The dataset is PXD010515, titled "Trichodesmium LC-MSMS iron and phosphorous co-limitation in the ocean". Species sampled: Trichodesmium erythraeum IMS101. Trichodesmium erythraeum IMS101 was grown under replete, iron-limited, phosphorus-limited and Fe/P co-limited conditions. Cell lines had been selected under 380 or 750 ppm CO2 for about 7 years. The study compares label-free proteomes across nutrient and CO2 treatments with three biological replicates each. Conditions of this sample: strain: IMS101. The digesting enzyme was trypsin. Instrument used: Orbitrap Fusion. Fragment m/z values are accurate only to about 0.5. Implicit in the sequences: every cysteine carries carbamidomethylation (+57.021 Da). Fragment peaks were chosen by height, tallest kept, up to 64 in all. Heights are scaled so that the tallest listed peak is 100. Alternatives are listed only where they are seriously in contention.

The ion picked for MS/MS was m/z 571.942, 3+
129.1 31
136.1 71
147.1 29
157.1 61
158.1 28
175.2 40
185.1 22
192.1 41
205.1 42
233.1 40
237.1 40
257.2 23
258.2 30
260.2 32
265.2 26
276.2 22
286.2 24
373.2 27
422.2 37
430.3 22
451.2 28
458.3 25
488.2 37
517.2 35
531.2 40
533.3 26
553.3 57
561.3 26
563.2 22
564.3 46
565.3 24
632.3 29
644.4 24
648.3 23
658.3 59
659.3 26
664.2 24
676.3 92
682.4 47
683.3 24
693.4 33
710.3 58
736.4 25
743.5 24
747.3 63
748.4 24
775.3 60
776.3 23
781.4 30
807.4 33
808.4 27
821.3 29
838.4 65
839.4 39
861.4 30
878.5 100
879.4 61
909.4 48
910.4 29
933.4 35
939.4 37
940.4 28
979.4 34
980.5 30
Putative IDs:
1. DTRN(+0.98)STVTGVEMFQK: highly likely
Mods: deamidation on N4
Intensity explained: 40%
Bond coverage: 10 of 14
Protein match: Elongation factor Tu (tuf, Q118Z2)
Position in protein: 260-274
Species: Trichodesmium erythraeum
Measured neutral mass: 1712.804 Da
Residues the ladder does not order: D1-R3, S5-T6, F13-Q14
Identified fragments:
147.1  y1 +K
422.2  y3 +FQ
553.3  y4 +M
682.4  y5 +E
781.4  y6 +V
838.4  y7 +G
939.4  y8 +T
373.2  b3 +DTR
488.2  b4 +N(+0.98)
676.3  b6 +ST
775.3  b7 +V
933.4  b9 +TG
517.2  b10²⁺ +V
129.1  y1-H2O
257.2  y2-H2O
664.2  y5-H2O
821.3  y7-NH3
561.3  y10-H2O²⁺
658.3  b6-H2O
458.3  b9-H2O²⁺
648.3  a6
683.3  y5 iso1
776.3  b7 iso1
839.4  y7 iso1
940.4  y8 iso1